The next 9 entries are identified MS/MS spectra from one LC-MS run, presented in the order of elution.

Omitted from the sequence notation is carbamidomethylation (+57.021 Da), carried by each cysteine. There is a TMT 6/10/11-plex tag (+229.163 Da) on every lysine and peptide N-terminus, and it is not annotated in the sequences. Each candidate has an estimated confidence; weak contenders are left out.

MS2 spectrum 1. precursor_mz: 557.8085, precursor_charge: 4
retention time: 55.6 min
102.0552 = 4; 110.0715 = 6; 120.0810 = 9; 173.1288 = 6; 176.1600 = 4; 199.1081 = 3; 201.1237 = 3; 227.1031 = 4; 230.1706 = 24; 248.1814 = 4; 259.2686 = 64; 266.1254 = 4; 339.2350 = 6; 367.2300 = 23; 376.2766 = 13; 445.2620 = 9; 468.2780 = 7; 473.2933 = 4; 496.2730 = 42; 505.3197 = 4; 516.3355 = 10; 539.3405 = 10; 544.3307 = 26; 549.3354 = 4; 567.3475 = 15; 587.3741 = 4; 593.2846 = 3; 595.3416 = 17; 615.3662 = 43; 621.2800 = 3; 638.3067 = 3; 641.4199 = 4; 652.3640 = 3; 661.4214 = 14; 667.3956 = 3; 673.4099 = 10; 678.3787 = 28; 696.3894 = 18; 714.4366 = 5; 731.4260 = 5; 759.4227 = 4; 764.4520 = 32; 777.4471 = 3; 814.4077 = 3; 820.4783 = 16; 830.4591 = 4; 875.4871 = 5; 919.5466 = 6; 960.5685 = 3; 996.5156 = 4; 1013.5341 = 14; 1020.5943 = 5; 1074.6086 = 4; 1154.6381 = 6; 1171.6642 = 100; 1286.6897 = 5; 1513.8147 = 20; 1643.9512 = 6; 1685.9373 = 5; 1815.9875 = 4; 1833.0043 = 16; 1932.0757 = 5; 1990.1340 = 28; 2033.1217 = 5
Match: TGGVAVPEWAHQPQYK via the M+2 peak
Conf.: almost certain, 99%
Calculated mass: 2225.1999 Da; Matched intensity: 26%; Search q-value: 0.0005; Protein: Lactate utilization protein C (lutC, O32259); Protein's organism: Bacillus subtilis
Fragment matches:
376.28	y1+
539.34	y2+
667.40	y3+
764.45	y4+
1286.69	y8+
445.26	b3+
544.33	b4+
615.37	b5+
714.44	b6+
875.49	y5-NH3+
516.34	a4+
587.37	a5+
621.28	internal-PEWAH
102.06	imm(E)
110.07	imm(H)
230.17	intact tag

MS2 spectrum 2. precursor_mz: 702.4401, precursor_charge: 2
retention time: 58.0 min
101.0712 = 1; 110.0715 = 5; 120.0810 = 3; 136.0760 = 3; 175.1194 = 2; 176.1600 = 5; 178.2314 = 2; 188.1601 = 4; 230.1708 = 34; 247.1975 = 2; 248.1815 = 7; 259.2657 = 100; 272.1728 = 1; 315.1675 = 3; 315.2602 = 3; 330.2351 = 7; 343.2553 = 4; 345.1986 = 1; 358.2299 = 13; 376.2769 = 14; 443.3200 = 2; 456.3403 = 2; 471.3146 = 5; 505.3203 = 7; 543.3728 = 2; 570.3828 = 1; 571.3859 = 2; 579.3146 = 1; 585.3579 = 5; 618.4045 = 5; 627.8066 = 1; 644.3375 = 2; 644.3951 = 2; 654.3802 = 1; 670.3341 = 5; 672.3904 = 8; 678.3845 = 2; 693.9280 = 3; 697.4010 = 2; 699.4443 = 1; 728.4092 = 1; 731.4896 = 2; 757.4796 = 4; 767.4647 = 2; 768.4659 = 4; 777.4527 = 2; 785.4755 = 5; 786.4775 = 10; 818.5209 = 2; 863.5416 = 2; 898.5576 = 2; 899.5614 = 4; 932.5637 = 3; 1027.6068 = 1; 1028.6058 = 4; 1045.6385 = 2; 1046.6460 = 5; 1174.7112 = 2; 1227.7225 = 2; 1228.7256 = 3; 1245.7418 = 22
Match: QLNSLIEK via the M+1 peak
Conf.: almost certain, 99%
Calculated mass: 1401.8597 Da; Matched intensity: 42%; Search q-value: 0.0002; Protein: Peptidoglycan-N-acetylmuramic acid deacetylase PdaA (pdaA, O34928); Protein's organism: Bacillus subtilis
Fragment matches:
376.28	y1+
505.32	y2+
618.40	y3+
731.49	y4+
818.52	y5+
932.56	y6+
358.23	b1+
471.31	b2+
585.36	b3+
672.39	b4+
785.48	b5+
898.56	b6+
1027.61	b7+
654.38	b4-H2O+
767.46	b5-H2O+
330.24	a1+
443.32	a2+
644.40	a4+
757.48	a5+
315.17	internal-LNS
101.07	imm(Q)
230.17	intact tag
768.47	b5-H2O+ isotope
786.48	b5+ isotope
899.56	b6+ isotope
1028.61	b7+ isotope

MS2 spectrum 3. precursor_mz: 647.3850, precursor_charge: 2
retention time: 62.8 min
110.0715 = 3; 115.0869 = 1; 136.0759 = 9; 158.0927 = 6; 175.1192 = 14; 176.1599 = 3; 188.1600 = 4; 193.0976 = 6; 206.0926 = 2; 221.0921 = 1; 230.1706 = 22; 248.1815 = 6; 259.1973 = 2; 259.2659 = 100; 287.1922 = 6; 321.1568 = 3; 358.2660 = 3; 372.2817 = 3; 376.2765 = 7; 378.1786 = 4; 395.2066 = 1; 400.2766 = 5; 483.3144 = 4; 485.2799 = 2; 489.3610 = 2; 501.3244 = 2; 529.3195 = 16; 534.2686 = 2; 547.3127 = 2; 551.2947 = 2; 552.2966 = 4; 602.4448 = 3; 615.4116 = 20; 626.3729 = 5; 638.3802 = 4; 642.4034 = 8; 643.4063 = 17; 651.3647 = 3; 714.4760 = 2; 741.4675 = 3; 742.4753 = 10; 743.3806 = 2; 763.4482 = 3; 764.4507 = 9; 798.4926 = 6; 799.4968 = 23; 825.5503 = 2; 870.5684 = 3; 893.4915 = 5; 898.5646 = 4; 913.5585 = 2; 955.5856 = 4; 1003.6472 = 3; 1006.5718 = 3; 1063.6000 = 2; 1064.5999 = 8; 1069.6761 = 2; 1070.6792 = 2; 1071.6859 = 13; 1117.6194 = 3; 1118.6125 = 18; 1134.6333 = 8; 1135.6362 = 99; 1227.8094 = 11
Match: GLELVGVGYR via the M+2 peak
Conf.: almost certain, 99%
Calculated mass: 1290.7499 Da; Matched intensity: 33%; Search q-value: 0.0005; Protein: Large ribosomal subunit protein uL6 (rplF, P46898); Protein's organism: Bacillus subtilis
Fragment matches:
175.12	y1+
395.21	y3+
551.29	y5+
763.45	y7+
287.19	b1+
400.28	b2+
529.32	b3+
642.40	b4+
741.47	b5+
798.49	b6+
158.09	y1-NH3+
321.16	y2-NH3+
378.18	y3-NH3+
534.27	y5-NH3+
259.20	a1+
372.28	a2+
501.32	a3+
136.08	imm(Y)
230.17	intact tag
552.30	y5+ isotope
643.41	b4+ isotope
742.48	b5+ isotope
764.45	y7+ isotope
799.50	b6+ isotope

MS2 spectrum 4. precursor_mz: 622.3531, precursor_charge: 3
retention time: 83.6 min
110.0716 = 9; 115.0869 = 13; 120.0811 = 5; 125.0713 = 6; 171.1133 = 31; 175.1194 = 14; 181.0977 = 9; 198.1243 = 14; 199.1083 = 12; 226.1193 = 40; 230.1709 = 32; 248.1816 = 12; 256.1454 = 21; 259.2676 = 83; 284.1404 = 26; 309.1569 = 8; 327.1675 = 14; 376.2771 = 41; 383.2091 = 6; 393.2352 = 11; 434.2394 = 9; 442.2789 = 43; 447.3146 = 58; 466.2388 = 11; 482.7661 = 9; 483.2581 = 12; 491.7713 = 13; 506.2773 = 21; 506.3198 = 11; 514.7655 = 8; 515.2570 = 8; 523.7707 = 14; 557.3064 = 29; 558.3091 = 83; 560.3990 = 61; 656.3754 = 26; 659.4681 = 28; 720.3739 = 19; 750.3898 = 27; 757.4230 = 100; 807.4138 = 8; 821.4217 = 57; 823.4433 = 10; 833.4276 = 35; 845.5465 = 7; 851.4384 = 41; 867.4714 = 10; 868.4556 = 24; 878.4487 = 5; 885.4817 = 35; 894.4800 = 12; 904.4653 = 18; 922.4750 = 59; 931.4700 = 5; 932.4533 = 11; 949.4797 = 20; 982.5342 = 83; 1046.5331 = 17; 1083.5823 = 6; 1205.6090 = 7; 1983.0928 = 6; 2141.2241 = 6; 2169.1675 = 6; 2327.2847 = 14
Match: YIDETAPWVLAK via the M+1 peak
Conf.: highly likely, 90%
Calculated mass: 1863.0548 Da; Matched intensity: 31%; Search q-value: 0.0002; Protein: Methionine--tRNA ligase (metG, P37465); Protein's organism: Bacillus subtilis
Fragment matches:
376.28	y1+
447.31	y2+
560.40	y3+
659.47	y4+
845.55	y5+
393.24	b1+
506.32	b2+
750.39	b4+
851.44	b5+
922.48	b6+
1205.61	b8+
833.43	b5-H2O+
904.47	b6-H2O+
823.44	a5+
894.48	a6+
383.21	internal-PWV
230.17	intact tag

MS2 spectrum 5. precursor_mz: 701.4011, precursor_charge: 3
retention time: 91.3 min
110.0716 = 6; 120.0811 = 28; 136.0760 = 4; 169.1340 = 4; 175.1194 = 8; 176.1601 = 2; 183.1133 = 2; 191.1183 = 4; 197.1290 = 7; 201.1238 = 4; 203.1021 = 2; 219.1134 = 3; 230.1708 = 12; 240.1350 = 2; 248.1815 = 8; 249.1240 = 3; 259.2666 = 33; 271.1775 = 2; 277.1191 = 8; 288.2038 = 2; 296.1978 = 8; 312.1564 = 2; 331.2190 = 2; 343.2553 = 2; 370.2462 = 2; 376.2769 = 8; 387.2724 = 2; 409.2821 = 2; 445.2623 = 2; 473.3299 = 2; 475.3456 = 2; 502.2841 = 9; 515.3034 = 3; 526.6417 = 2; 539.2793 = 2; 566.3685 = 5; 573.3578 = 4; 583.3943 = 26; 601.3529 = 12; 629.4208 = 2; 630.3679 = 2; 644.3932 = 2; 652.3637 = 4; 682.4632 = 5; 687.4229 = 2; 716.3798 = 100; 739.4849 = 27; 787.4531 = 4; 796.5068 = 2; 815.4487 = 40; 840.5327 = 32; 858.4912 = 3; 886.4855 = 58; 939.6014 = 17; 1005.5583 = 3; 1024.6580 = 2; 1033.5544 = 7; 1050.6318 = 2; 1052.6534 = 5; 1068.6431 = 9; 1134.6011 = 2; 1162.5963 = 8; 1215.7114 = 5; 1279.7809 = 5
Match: TGGGVDVAFEVTGVPVVLR via the M+1 peak
Conf.: almost certain, 99%
Calculated mass: 2100.1782 Da; Matched intensity: 83%; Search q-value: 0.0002; Protein: (R,R)-butanediol dehydrogenase (bdhA, O34788); Protein's organism: Bacillus subtilis
Fragment matches:
175.12	y1+
288.20	y2+
387.27	y3+
583.39	y5+
682.46	y6+
739.48	y7+
370.25	y7++
840.53	y8+
939.60	y9+
1068.64	y10+
1215.71	y11+
331.22	b1+
445.26	b3+
502.28	b4+
601.35	b5+
716.38	b6+
815.45	b7+
886.49	b8+
1033.55	b9+
1162.60	b10+
271.18	y2-NH3+
566.37	y5-NH3+
1050.63	y10-H2O+
573.36	a5+
787.45	a7+
858.49	a8+
1005.56	a9+
1134.60	a10+
169.13	internal-VP-CO
183.11	internal-VT-H2O
191.12	internal-AF-CO
197.13	internal-VP
201.12	internal-VT
219.11	internal-AF
249.12	internal-FE-CO
277.12	internal-FE
296.20	internal-VPV
409.28	internal-PVVL
120.08	imm(F)
230.17	intact tag

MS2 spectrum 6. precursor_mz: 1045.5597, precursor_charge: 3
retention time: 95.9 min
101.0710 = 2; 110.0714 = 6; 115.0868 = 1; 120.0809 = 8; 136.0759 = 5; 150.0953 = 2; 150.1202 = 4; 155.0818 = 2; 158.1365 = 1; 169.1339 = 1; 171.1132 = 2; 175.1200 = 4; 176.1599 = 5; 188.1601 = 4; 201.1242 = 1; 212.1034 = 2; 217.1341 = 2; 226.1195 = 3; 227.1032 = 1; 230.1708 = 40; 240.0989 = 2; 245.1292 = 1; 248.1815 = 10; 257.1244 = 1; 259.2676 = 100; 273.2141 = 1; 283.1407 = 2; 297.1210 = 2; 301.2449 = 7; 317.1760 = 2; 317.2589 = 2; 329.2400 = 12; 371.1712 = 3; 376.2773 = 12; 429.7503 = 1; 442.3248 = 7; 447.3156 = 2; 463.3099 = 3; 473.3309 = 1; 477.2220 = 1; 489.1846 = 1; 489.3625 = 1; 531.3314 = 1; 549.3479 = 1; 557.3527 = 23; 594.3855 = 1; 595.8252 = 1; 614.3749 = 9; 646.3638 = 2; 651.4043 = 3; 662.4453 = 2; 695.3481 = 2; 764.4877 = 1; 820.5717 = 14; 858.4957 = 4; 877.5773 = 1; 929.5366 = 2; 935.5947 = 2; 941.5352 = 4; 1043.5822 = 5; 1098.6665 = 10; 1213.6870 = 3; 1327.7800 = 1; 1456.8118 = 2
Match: VIDGPFANFTGSIEEIDYDKSK via the M+2 peak
Conf.: almost certain, 98%
Calculated mass: 3131.6635 Da; Matched intensity: 45%; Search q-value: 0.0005; Protein: Transcription termination/antitermination protein NusG (nusG, Q06795); Protein's organism: Bacillus subtilis
Fragment matches:
376.28	y1+
463.31	y2+
820.57	y3+
935.59	y4+
1098.67	y5+
1213.69	y6+
329.24	b1+
442.32	b2+
557.35	b3+
614.37	b4+
858.50	b6+
929.54	b7+
1043.58	b8+
301.24	a1+
120.08	imm(F)
136.08	imm(Y)
230.17	intact tag

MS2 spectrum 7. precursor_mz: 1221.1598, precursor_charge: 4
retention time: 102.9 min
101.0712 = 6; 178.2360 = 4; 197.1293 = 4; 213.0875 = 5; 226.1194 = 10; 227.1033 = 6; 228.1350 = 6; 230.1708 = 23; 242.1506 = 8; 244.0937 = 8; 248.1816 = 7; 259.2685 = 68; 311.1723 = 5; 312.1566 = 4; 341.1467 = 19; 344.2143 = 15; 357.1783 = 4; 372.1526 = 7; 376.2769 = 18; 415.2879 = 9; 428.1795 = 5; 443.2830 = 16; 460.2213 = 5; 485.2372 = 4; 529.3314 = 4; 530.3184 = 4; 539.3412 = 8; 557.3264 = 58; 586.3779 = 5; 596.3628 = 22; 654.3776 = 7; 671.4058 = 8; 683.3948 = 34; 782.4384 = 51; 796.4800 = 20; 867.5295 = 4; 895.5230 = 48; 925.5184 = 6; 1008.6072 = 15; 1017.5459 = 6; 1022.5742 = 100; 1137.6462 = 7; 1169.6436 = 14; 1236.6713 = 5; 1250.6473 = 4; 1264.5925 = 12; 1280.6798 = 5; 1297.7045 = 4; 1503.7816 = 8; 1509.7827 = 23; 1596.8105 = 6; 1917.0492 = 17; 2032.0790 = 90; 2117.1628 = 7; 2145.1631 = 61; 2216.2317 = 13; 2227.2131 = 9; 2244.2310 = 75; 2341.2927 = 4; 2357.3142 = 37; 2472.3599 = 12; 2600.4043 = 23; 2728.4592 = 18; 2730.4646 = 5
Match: NVNPQIIESYDGKDIVLNEQLQVTLSPDQFPELSGYK via the M+3 peak
Conf.: highly likely, 95%
Calculated mass: 4877.5947 Da; Matched intensity: 86%; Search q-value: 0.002; Protein: Peptidase T (pepT, P55179); Protein's organism: Bacillus subtilis
Fragment matches:
376.28	y1+
539.34	y2+
596.36	y3+
683.39	y4+
796.48	y5+
925.52	y6+
1022.57	y7+
1169.64	y8+
1297.70	y9+
1509.78	y11+
1596.81	y12+
344.21	b1+
443.28	b2+
557.33	b3+
654.38	b4+
782.44	b5+
895.52	b6+
1008.61	b7+
1137.65	b8+
1917.05	b13+
2032.08	b14+
2145.16	b15+
2244.23	b16+
2357.31	b17+
2600.40	b19+
2728.46	b20+
1280.68	y9-NH3+
2227.21	b16-NH3+
415.29	a2+
529.33	a3+
867.53	a6+
2117.16	a15+
2216.23	a16+
213.09	internal-PD
226.12	internal-PQ
227.10	internal-PE
228.14	internal-LN
242.15	internal-QI
244.09	internal-NE
311.17	internal-VNP
341.15	internal-PDQ
357.18	internal-LNE
372.15	internal-NEQ
428.18	internal-SPDQ
485.24	internal-LNEQ
530.32	internal-DGK
586.38	internal-KDI
101.07	imm(Q)
230.17	intact tag

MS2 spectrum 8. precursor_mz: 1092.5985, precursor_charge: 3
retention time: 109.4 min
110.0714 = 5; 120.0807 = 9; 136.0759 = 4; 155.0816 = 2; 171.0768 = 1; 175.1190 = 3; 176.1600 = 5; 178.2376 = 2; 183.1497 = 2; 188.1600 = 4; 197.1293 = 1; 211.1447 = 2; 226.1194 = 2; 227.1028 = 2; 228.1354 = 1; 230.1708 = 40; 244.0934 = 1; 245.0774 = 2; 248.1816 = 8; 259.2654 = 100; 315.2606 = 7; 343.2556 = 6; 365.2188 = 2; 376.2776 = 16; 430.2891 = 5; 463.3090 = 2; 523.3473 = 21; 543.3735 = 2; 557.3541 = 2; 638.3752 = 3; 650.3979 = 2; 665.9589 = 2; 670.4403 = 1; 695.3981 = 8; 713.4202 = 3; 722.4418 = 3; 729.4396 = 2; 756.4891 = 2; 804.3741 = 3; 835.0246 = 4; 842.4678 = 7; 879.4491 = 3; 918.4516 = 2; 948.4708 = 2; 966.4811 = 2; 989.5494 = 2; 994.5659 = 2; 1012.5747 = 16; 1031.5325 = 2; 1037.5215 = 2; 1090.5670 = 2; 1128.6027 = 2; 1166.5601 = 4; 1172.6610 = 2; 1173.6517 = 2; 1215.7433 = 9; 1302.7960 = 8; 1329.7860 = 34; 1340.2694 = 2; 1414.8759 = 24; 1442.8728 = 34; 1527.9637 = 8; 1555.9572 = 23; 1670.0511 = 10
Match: ISLGEKENILLFSDEN[+0.9840]GIFGDFK via the M+2 peak
Conf.: highly likely, 90%
Calculated mass: 3272.7789 Da; Matched intensity: 58%; Protein: Uncharacterized protein YhzB (yhzB, O31588); Protein's organism: Bacillus subtilis
Fragment matches:
376.28	y1+
523.35	y2+
638.38	y3+
695.40	y4+
842.47	y5+
1012.57	y7+
343.26	b1+
430.29	b2+
543.37	b3+
729.44	b5+
1215.74	b7+
1329.79	b8+
1442.87	b9+
1555.96	b10+
835.02	b11++
994.57	y7-H2O+
713.42	b9-NH3++
315.26	a1+
1414.88	a9+
1527.96	a10+
228.14	internal-NI
244.09	internal-EN
245.08	internal-DE
120.08	imm(F)
230.17	intact tag

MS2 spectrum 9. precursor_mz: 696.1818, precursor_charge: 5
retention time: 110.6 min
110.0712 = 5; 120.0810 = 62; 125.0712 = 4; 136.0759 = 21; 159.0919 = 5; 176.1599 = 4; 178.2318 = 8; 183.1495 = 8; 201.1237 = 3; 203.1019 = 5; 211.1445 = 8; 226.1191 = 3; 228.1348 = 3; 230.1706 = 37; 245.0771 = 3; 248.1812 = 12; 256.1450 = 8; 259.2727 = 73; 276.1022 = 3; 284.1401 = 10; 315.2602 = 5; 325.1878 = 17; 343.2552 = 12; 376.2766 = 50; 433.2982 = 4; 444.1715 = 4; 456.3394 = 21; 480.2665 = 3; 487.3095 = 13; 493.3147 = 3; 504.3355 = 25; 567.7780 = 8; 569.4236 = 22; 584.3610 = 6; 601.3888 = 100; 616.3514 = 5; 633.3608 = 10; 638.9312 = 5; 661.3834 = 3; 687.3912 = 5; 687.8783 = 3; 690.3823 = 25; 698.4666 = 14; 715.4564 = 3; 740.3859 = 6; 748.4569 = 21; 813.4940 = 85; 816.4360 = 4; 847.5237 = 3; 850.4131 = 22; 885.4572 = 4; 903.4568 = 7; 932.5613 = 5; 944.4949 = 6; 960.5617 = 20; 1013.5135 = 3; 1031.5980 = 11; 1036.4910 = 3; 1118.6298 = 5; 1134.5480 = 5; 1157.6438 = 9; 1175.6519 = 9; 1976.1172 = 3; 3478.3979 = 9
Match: ILLEDFASGYM[+15.9949]QAEKEESLVFPQK via the M+1 peak
Conf.: almost certain, 98%
Calculated mass: 3474.8565 Da; Matched intensity: 65%; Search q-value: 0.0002; Protein: Surfactin synthase subunit 2 (srfAB, Q04747); Protein's organism: Bacillus subtilis
Fragment matches:
376.28	y1+
504.34	y2+
601.39	y3+
748.46	y4+
847.52	y5+
343.26	b1+
456.34	b2+
569.42	b3+
698.47	b4+
813.49	b5+
960.56	b6+
1031.60	b7+
1118.63	b8+
1175.65	b9+
487.31	y2-NH3+
584.36	y3-NH3+
1157.64	b9-H2O+
315.26	a1+
932.56	a6+
201.12	internal-SL
226.12	internal-PQ
245.08	internal-ED
276.10	internal-M[+15.9949]Q
616.35	internal-EKE
687.39	internal-AEKE
120.08	imm(F)
136.08	imm(Y)
230.17	intact tag

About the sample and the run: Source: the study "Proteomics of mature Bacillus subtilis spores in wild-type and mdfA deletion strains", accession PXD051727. This sample is of Bacillus subtilis PY79 origin. Conditions of this sample: strain: PY79; material: mature spores; extract: high pH reversed-phase peptide fraction; fraction: 5. Digestion protease: trypsin. Acquisition was done on Orbitrap Fusion.